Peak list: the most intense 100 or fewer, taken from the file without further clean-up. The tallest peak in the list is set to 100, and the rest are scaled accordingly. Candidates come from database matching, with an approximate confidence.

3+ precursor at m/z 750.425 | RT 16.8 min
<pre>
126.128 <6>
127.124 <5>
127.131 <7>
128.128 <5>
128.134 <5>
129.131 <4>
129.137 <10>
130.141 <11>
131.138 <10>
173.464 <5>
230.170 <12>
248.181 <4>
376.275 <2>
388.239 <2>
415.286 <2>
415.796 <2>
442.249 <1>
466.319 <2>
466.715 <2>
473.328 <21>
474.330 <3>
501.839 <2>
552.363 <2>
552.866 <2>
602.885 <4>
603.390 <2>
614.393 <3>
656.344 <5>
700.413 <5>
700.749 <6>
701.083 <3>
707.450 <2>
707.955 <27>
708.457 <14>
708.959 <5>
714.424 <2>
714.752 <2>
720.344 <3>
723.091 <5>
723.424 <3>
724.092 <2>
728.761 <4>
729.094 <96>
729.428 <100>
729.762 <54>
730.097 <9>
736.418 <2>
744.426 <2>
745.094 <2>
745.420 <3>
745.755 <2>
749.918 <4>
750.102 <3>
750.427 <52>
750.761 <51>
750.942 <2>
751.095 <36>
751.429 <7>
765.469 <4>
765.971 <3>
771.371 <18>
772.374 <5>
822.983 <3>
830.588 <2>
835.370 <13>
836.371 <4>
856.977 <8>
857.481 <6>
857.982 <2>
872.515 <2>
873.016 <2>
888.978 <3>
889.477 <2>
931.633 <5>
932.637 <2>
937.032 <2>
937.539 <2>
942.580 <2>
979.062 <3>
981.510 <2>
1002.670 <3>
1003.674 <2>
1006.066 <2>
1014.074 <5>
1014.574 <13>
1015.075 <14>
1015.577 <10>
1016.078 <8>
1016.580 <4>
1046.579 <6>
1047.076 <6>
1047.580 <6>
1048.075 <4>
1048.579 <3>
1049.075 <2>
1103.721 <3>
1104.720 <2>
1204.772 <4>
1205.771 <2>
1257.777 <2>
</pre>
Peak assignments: y1 (376.275), y2 (473.328), y3 (830.588), y3^2+ (415.796), y4 (931.633), y4^2+ (466.319), y5 (1002.670), y5^2+ (501.839), y6 (1103.721), y6^2+ (552.363), y7 (1204.772), y7^2+ (602.885), y9^2+ (707.955), y10^2+ (765.469), y11^2+ (822.983), y12^2+ (872.515), y13^2+ (937.032), b4 (720.344), b5 (835.370), b12^2+ (888.978), b2-CH4SO (442.249), b4-CH4SO (656.344), b5-CH4SO (771.371), b7-CH4SO (981.510), parent-CH4SO^3+ (729.094), parent-H2O^3+ (744.426), parent^3+ (750.427), whole tag (230.170), reporter (126.128), reporter (127.124), reporter (127.131), reporter (128.128), reporter (128.134), reporter (129.131), reporter (129.137), reporter (130.141), reporter (131.138), y2 iso1 (474.330), y6^2+ iso1 (552.866), y7^2+ iso1 (603.390), y9^2+ iso1 (708.457), y9^2+ iso2 (708.959), parent-CH4SO^3+ iso1 (729.428), parent-CH4SO^3+ iso2 (729.762), parent-CH4SO^3+ iso3 (730.097), parent^3+ iso1 (750.761), parent^3+ iso2 (751.095), parent^3+ iso3 (751.429), y10^2+ iso1 (765.971), b5-CH4SO iso1 (772.374), b5 iso1 (836.371), y12^2+ iso1 (873.016), b12^2+ iso1 (889.477), y4 iso1 (932.637), y13^2+ iso1 (937.539), y5 iso1 (1003.674), y6 iso1 (1104.720), y7 iso1 (1205.771)
Top hit: [TMT6plex]-M[Oxidation]EVDDPITTATK[TMT6plex]PK[TMT6plex], probability 99%
PTMs: a TMT 6/10/11-plex tag on the N-terminus, oxidation on M1, a TMT 6/10/11-plex tag on K12 and a TMT 6/10/11-plex tag on K14
Calculated mass: 2248.2593 Da
Intensity explained: 79%
Cleavages seen: 12 of 13
Protein: Ubiquitin-like domain-containing protein (CTHT_0006060, G0RYB1)
Protein's organism: Chaetomium thermophilum

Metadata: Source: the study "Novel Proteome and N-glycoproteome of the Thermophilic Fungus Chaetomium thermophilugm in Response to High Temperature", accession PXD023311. Sample organism: Thermochaetoides thermophila. Conditions of this sample: strain: CGMCC 3.17990; material: mycelium; medium: CCM medium; time: 3 days growth; temperature: 30, 50 and 55 °C mixed in one TMT set; fraction: 15. Digestion protease: trypsin. Spectra were acquired by HCD fragmentation; the instrument was Q Exactive Plus.